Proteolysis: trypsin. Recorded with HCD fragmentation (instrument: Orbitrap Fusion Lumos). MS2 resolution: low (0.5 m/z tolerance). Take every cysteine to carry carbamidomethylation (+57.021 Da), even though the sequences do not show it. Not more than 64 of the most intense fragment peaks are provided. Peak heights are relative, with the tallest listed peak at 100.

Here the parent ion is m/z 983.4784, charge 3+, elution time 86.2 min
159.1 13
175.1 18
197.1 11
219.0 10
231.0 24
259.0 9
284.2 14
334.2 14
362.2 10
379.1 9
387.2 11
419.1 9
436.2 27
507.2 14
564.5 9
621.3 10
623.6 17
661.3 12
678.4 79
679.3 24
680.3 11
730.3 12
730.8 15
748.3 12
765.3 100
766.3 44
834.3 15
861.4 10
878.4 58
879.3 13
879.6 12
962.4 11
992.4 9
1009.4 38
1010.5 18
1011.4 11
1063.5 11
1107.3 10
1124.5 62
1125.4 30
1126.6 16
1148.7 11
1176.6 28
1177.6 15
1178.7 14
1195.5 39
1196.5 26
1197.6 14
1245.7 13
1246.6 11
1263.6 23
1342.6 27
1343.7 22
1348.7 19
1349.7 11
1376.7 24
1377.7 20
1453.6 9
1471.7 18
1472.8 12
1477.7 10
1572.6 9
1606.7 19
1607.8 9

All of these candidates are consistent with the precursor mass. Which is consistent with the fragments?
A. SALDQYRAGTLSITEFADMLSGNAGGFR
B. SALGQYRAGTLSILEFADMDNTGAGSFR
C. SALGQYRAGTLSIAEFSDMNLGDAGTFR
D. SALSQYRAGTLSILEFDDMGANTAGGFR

A = SALDQYRAGTLSITEFADMLSGNAGGFR. Matched fragment ions of the b and y series: 25 for A, 4 for B, 7 for C and 9 for D.

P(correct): 0.99
Fragment matches: {"y(1)": 175.1, "y(3)": 379.1, "y(4)": 436.2, "y(5)": 507.2, "y(6)": 621.3, "y(8)": 765.3, "y(9)": 878.4, "y(10)": 1009.4, "y(11)": 1124.5, "y(12)": 1195.5, "y(13)": 1342.6, "y(14)": 1471.7, "y(15)": 1572.6, "b(2)": 159.1, "b(4)": 387.2, "b(7)": 834.3, "b(9)": 962.4, "b(10)": 1063.5, "b(11)": 1176.6, "b(12)": 1263.6, "b(13)": 1376.7, "b(14)": 1477.7, "b(15)": 1606.7, "y(8)-NH3": 748.3, "y(9)-NH3": 861.4, "y(14)-H2O": 1453.6, "b(12)-H2O": 1245.7, "a(13)": 1348.7, "b(6)-NH3 or y(7)-NH3": 661.3, "y(7) or b(6)": 678.4, "y(8) M+1": 766.3, "y(9) M+1": 879.3, "y(10) M+1": 1010.5, "y(11) M+1": 1125.4, "y(12) M+1": 1196.5, "y(13) M+1": 1343.7, "b(13) M+1": 1377.7, "y(14) M+1": 1472.8, "b(15) M+1": 1607.8}